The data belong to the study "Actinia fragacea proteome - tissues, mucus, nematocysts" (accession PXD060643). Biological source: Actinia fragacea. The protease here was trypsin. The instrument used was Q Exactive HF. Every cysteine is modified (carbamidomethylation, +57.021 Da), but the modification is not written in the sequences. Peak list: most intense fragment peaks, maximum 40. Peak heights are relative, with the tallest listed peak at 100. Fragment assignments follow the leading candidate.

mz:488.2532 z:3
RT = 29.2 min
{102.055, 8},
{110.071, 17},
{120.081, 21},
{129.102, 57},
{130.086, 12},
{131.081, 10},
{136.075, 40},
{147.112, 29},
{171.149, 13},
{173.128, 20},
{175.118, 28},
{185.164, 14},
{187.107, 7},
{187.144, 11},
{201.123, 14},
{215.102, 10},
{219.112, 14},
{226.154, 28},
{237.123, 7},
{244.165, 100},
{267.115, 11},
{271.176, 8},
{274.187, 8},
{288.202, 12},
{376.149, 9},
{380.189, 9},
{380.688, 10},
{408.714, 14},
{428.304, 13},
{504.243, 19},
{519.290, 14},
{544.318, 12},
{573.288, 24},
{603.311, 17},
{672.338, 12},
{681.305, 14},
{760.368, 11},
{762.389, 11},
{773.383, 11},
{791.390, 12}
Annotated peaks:
ion	m/z
y2	244.165
y1-H2O	129.102
Y immonium	136.075
y1	147.112
b2	226.154
y5	573.288
internal TV-CO	173.128
b4	504.243
b5	603.311
internal TV	201.123
b7	791.390
y1-NH3	130.086
b6-H2O	672.338
b7-H2O	773.383
internal VD	215.102
internal PDY	376.149
internal VS	187.107
Sequences that fit: {"KPDYVSTVDVDPK": "99%"}
Monoisotopic mass: 1461.7351 Da
Error: +1.8 ppm
Intensity explained: 59%
Backbone bonds with an ion: 7 of 12
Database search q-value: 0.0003
Source protein: Methanethiol oxidase (LOC116301526, A0A6P8IIG1)
Neutral mass: 1461.738 Da